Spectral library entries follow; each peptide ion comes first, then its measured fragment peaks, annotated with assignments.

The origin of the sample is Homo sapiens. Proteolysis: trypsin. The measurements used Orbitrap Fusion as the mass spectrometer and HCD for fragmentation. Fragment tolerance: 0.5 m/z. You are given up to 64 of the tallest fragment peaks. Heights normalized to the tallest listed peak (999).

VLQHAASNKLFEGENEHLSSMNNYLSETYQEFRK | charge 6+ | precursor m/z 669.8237
1220.21 = 46
1219.28 = 60 = b22++
1188.56 = 118
1187.56 = 189 = y9+
1154.56 = 79
1153.58 = 147
1106.12 = 47
1100.60 = 75 = y8+
1042.47 = 41
1041.44 = 290
1040.46 = 846
1009.78 = 58 = b18++
973.55 = 77
972.52 = 126 = y7+ 13C
971.55 = 208 = y7+
954.28 = 64
953.20 = 83 = b17++
945.49 = 56
884.73 = 100 = b16++
877.45 = 223
870.51 = 172 = y6+
851.58 = 156
845.73 = 107
813.37 = 179 = b22+++
732.60 = 148
731.77 = 192
725.67 = 286
720.25 = 122
719.44 = 125
707.46 = 255 = y5+ or b7+
652.06 = 160
651.10 = 446 = y10++
635.97 = 127 = b17+++
633.50 = 137
594.67 = 827 = y9++
585.46 = 101
579.38 = 171 = y4+
550.65 = 111
542.05 = 95
532.21 = 188
486.50 = 220 = y7++
478.32 = 65 = b4+
451.36 = 63
450.37 = 148 = y3+
435.64 = 71
419.27 = 55
346.14 = 43
341.30 = 44 = b3+
318.19 = 72
303.28 = 43 = y2+
301.20 = 54
300.24 = 326
272.23 = 639
255.20 = 196
249.20 = 117
217.15 = 110
213.21 = 93 = b2+
200.23 = 78
189.17 = 97
185.20 = 184 = a2+
159.07 = 187
136.14 = 999 = imm(Y)
130.15 = 89
129.18 = 124 = y1-H2O+
Estimated probability: 0.99

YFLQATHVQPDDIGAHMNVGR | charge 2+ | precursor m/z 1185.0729
1646.08 = 112
1508.79 = 132 = y14+
1442.78 = 177
1417.87 = 91
1411.76 = 96
1410.79 = 184 = y13+ 13C
1409.76 = 321 = y13+
1392.74 = 190
1371.45 = 164
1334.86 = 115
1317.94 = 106
1310.67 = 161
1309.71 = 181
1283.70 = 165
1282.67 = 460 = y12+ 13C
1281.67 = 623 = y12+
1256.60 = 127
1177.20 = 999
1176.45 = 865 = prec-H2O++
1169.63 = 194
1167.97 = 338
1099.70 = 304
1089.70 = 193 = b9+ 13C
1088.66 = 567 = b9+
1070.63 = 241 = b9-H2O+
1069.56 = 193 = y10+
1030.32 = 229 = y19++
999.21 = 149
964.76 = 145
960.53 = 338 = b8+
955.60 = 165 = y9+ 13C
954.50 = 441 = y9+
950.93 = 176
874.15 = 130 = y16++
862.49 = 165 = b7+ 13C
861.42 = 250 = b7+
841.53 = 131 = y8+
827.32 = 120
823.84 = 314 = y15++
744.53 = 222
713.32 = 186 = y6+
706.32 = 121 = b6-H2O+
670.36 = 89
643.45 = 539
584.46 = 98
569.44 = 90
552.36 = 106 = b4+
516.31 = 90
497.20 = 117
470.23 = 133
457.34 = 117
445.49 = 100
442.26 = 115
401.05 = 96
386.16 = 109
382.17 = 97
338.24 = 90
311.17 = 170 = b2+
297.13 = 142
288.17 = 161
283.16 = 195 = a2+
272.22 = 177
242.23 = 126
175.16 = 126 = y1+
Estimated probability: 0.99